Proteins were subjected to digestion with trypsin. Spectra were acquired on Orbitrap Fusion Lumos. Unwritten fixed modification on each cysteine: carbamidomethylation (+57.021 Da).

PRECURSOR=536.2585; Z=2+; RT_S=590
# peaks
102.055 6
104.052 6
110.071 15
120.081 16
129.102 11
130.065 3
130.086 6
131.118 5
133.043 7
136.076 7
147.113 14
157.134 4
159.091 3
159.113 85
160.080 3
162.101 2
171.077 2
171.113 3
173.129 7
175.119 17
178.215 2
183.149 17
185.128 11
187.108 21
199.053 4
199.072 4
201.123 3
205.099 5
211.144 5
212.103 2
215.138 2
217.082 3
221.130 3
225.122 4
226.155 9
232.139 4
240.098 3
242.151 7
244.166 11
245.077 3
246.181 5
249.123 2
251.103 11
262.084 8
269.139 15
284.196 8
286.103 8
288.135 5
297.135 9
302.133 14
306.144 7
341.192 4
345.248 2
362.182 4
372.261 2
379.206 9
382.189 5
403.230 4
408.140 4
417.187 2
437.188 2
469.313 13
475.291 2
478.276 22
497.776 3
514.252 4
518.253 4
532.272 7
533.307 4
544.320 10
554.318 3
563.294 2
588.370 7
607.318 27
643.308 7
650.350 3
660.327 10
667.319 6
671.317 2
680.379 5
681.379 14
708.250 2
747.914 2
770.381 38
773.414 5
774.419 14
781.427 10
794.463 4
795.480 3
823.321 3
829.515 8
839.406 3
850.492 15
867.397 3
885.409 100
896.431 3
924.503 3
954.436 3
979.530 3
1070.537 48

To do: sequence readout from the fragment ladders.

Taking the precursor at m/z 536.2585 with its charge of 2+, we get a neutral mass of 1070.502 Da.

y series, read from the C-terminus, starting from water plus a proton (19.018):
y1 175.119: +156.101 = R
y2 232.139: +57.020 = G
y3 379.206: +147.067 = F
y4 478.276: +99.070 = V
y5 607.318: +129.042 = E
y6 770.381: +163.063 = Y
y7 885.409: +115.028 = D
Step from the last y ion to MH+: 186.10 = a gap, perhaps S + V

Start at 1.007 (a proton) and follow the b series from the N-terminus:
b2 187.108: +186.101 = a gap, perhaps S + V
b3 302.133: +115.025 = D

Reading, N- to C-terminus: [186.101 Da]DYEVFGR (unresolved stretches are given as masses).

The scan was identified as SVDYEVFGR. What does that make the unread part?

Gap 186.101 -> SV (186.100)
Total: 1070.503 Da calculated, 1070.502 Da from the precursor.

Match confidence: 99%
Assigned peaks: 102.055 is imm(E) | 120.081 is imm(F) | 136.076 is imm(Y) | 159.113 is a2 | 175.119 is y1 | 187.108 is b2 | 232.139 is y2 | 302.133 is b3 | 362.182 is y3-NH3 | 379.206 is y3 | 408.140 is int(DYE) | 478.276 is y4 | 607.318 is y5 | 770.381 is y6 | 867.397 is y7-H2O | 885.409 is y7